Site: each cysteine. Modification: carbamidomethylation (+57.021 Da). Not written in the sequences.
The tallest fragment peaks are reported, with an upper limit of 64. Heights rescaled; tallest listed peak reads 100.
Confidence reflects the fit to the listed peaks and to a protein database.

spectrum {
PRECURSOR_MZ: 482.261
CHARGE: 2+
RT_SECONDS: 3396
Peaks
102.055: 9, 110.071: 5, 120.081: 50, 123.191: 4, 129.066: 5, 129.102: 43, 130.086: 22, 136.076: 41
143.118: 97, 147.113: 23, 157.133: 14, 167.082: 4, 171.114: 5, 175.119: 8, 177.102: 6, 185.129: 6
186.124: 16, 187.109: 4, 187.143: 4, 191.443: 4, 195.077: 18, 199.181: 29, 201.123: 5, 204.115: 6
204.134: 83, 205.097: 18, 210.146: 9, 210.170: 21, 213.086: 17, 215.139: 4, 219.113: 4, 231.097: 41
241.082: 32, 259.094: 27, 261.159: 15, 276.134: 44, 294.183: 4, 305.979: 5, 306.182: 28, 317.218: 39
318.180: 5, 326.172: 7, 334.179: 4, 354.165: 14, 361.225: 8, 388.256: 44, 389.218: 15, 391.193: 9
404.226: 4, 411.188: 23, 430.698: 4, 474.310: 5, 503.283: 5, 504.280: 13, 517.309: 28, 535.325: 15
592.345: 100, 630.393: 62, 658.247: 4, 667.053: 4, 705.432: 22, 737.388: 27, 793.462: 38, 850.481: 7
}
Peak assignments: y1 +K = 147.11 | y2 +G = 204.13 | y3 +I = 317.22 | y4 +A = 388.26 | y5 +F = 535.33 | y6 +G = 592.35 | y7 +I = 705.43 | b2 +EE = 259.09 | y1-H2O = 129.10 | y1-NH3 = 130.09 | y2-H2O = 186.12 | y2-NH3 = 187.11 | b2-H2O = 241.08 | b3-H2O = 354.17 | b4-H2O = 411.19 | a1 = 102.06 | a2 = 231.10 | int. IG-CO = 143.12 | int. AI-CO = 157.13 | int. IG = 171.11 | int. GF-CO = 177.10 | int. AI = 185.13 | int. GF = 205.10 | int. FA = 219.11 | int. GFA = 276.13 | int. IGF = 318.18 | int. IGFA = 389.22 | immonium F = 120.08
Top hit: EEIGFAIGK
Conf.: near certain, 99%
Competing matches: none in contention
Modified residues: none | Chemical formula: C44H70N10O14 | Calculated monoisotopic mass: 962.5073 Da | Bond coverage: 7 of 8 | Organism: Clostridioides difficile

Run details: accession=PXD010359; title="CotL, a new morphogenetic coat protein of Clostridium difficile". Sample origin: Clostridioides difficile 630. Recorded for this sample: strain: 630; material: spores; extract: total spore proteins, urea 8 M. The proteins underwent trypsin digestion. Precursors were fragmented using HCD; instrument: Q Exactive HF.